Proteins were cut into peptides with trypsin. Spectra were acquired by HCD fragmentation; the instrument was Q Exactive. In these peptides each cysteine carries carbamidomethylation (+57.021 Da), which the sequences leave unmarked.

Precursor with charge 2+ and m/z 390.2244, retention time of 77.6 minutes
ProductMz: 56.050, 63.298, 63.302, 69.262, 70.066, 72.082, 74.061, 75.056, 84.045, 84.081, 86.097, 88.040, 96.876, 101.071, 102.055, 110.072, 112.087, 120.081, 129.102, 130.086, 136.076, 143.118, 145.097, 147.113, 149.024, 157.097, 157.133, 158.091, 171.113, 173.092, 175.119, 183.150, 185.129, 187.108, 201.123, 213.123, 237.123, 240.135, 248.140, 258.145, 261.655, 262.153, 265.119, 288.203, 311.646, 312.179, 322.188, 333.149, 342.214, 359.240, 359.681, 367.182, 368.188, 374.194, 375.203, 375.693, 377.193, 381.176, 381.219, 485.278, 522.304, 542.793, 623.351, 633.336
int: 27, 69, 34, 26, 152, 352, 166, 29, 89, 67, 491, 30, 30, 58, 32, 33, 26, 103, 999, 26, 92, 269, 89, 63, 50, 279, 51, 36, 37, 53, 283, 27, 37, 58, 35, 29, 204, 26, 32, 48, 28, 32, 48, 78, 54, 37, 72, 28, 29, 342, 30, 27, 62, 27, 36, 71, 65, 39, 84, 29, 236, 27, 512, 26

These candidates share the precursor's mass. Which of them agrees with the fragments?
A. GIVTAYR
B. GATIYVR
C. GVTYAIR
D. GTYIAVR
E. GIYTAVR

C. For the b and y ions, the match counts are 2 for A, 1 for B, 9 for C, 1 for D and 2 for E.

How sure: 0.95
Annotation: 129.102 -> a2; 623.351 -> y5; 86.097 -> immonium L/I; 72.082 -> immonium V; 359.240 -> y3; 175.119 -> y1; 157.097 -> b2; 522.304 -> y4; 237.123 -> internal-TY-28; 74.061 -> immonium T; 136.076 -> immonium Y; 381.219 -> p-18^2+; 288.203 -> y2; 157.133 -> internal-AI-28; 265.119 -> internal-TY; 258.145 -> b3; 185.129 -> internal-AI; 312.179 -> y5^2+; 158.091 -> y1-17; 201.123 -> internal-VT; 342.214 -> y3-17; 261.655 -> y4^2+; 112.087 -> immonium R-17; 240.135 -> b3-18